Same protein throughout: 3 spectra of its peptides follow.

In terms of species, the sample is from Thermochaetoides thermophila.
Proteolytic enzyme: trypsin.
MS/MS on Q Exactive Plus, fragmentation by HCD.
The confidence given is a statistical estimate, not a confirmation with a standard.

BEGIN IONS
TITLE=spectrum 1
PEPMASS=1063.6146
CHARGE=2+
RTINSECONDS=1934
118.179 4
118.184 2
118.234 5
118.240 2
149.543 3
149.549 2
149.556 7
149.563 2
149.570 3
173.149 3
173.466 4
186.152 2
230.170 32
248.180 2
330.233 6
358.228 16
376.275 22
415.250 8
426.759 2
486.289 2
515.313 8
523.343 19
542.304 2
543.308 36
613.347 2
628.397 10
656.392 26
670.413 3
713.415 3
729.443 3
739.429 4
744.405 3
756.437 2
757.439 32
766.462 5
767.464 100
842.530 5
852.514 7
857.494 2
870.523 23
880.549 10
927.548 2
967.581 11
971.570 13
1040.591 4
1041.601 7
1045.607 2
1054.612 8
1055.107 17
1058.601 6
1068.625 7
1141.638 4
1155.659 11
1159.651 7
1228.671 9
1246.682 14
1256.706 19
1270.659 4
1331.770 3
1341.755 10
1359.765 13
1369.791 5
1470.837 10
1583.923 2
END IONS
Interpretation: (tmt)-QGQITITSTSLPFFK(tmt)
How sure: confident
Annotation: 767.46 (y4) | 543.31 (b3) | 757.44 (b5) | 230.17 (tag ion) | 656.39 (b4) | 870.52 (b6) | 376.28 (y1) | 523.34 (y2) | 1256.71 (y9) | 1055.11 (p-NH3 2+) | 358.23 (b1) | 1246.68 (b10) | 971.57 (b7) | 1359.77 (b11) | 1155.66 (y8) | 967.58 (y6) | 880.55 (y5) | 1341.76 (b11-H2O) | 628.40 (a4) | 1470.84 (y11) | 1228.67 (b10-H2O) | 515.31 (a3) | 415.25 (b2) | 1054.61 (p-H2O 2+) | 852.51 (b6-H2O) | 1159.65 (b9) | 1068.63 (y7) | 330.23 (a1) | 1058.60 (b8) | 1369.79 (y10) | 842.53 (a6) | 739.43 (b5-H2O) | 1040.59 (b8-H2O) | 1141.64 (b9-H2O) | 1331.77 (a11) | 670.41 (y3) | 729.44 (a5) | 1583.92 (y12)

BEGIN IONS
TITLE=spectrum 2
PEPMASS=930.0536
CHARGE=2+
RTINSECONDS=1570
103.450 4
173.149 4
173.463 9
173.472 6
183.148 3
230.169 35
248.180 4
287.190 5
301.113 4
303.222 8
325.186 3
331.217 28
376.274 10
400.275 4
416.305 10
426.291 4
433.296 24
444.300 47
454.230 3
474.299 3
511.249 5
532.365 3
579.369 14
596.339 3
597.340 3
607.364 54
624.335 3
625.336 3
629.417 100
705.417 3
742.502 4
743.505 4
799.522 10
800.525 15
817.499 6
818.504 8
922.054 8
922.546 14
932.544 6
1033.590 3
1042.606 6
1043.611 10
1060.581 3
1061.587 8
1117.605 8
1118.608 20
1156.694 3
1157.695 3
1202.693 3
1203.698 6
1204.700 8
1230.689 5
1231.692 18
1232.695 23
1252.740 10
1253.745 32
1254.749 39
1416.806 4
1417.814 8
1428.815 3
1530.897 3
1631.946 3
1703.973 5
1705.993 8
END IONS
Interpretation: (tmt)-TLYPINEGIPVGK(tmt)
How sure: confident
Annotation: 629.42 (y4) | 607.36 (b3) | 444.30 (b2) | 230.17 (tag ion) | 331.22 (b1) | 433.30 (y2) | 579.37 (a3) | 799.52 (y6) | 1252.74 (y10) | 376.27 (y1) | 416.31 (a2) | 1117.61 (b8) | 303.22 (a1) | 817.50 (b5) | 1042.61 (y8) | 1230.69 (b9) | 511.25 (int. PINEG) | 426.29 (b2-H2O) | 301.11 (int. NEG) | 742.50 (y5) | 325.19 (int. PIN) | 532.37 (y3) | 624.34 (int. PINEGI) | 1060.58 (b7) | 1202.69 (a9) | 454.23 (int. PINE)

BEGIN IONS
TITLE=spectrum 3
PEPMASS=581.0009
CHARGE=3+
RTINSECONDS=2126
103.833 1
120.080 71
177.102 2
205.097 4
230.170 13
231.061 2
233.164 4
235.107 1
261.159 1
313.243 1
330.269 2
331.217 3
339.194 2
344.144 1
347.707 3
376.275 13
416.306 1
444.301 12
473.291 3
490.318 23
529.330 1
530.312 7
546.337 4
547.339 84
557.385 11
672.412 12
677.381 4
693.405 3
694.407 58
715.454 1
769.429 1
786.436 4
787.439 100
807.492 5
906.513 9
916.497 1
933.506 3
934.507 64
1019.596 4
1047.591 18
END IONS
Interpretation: (tmt)-TIIDDFLFGNK(tmt)
How sure: confident
Annotation: 787.44 (b5) | 547.34 (y3) | 120.08 (imm(F)) | 934.51 (b6) | 694.41 (y4) | 490.32 (y2) | 1047.59 (b7) | 376.28 (y1) | 230.17 (tag ion) | 672.41 (b4) | 444.30 (b2) | 557.39 (b3) | 906.51 (a6) | 530.31 (y3-NH3) | 807.49 (y5) | 677.38 (y4-NH3) | 1019.60 (a7) | 205.10 (int. FG) | 233.16 (int. FL-CO) | 347.71 (y4 2+) | 331.22 (b1) | 473.29 (y2-NH3) | 231.06 (int. DD) | 177.10 (int. FG-CO) | 339.19 (y4-NH3 2+) | 261.16 (int. FL) | 344.14 (int. IDD) | 416.31 (a2) | 769.43 (b5-H2O) | 529.33 (y3-H2O) | 916.50 (b6-H2O)

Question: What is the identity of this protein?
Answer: Glucoamylase (CTHT_0020730, G0S3E5, Chaetomium thermophilum).

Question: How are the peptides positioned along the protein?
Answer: TIIDDFLFGNK (119-129), TLYPINEGIPVGK (351-363), QGQITITSTSLPFFK (402-416).

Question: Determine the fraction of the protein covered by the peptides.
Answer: 6% of the protein: 39 of 663 residues.